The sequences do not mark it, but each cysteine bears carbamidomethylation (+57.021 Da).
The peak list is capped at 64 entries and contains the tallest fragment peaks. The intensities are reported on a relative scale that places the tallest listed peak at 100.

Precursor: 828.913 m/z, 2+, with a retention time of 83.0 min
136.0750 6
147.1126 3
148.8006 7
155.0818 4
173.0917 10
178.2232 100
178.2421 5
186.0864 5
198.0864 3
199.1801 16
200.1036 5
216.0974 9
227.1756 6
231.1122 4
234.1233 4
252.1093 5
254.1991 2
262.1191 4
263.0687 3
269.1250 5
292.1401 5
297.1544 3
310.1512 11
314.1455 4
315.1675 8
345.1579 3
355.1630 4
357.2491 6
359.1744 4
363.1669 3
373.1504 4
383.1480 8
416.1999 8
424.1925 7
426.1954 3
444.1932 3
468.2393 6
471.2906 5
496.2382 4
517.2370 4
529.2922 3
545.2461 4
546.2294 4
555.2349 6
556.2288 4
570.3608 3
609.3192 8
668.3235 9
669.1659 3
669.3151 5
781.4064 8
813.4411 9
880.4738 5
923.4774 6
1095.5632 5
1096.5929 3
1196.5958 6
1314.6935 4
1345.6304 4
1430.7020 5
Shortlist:
* GAANFTSQVIIMNHPG - 0.99
Formula: C72H113N21O22S
Theoretical neutral mass: 1655.8090 Da
Explained intensity: 29%
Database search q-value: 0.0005
Measured neutral mass: 1655.811 Da
Specificity: one end was not made by the enzyme
Residues whose order the peaks leave open: G1-A3, S7-Q8, P15-G16
Matched peaks: 155.0818 is y2-H2O, 173.0917 is y2, 200.1036 is b3, 292.1401 is y3-H2O, 297.1544 is internal SQV-H2O, 310.1512 is y3, 314.1455 is b4, 315.1675 is internal SQV, 345.1579 is internal NFT-H2O, 359.1744 is internal IMN, 363.1669 is internal NFT, 383.1480 is internal MNH, 424.1925 is y4, 444.1932 is b5-NH3, 555.2349 is y5, 668.3235 is y6, 781.4064 is y7, 880.4738 is y8, 1095.5632 is y10, 1196.5958 is y11

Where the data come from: Sample source (organism): Arabidopsis thaliana. Recorded for this sample: strain: Col-0; method: IP-MS, 140 min gradient, Orbitrap. Proteolysis was carried out with trypsin. The technique used to fragment the peptides was HCD.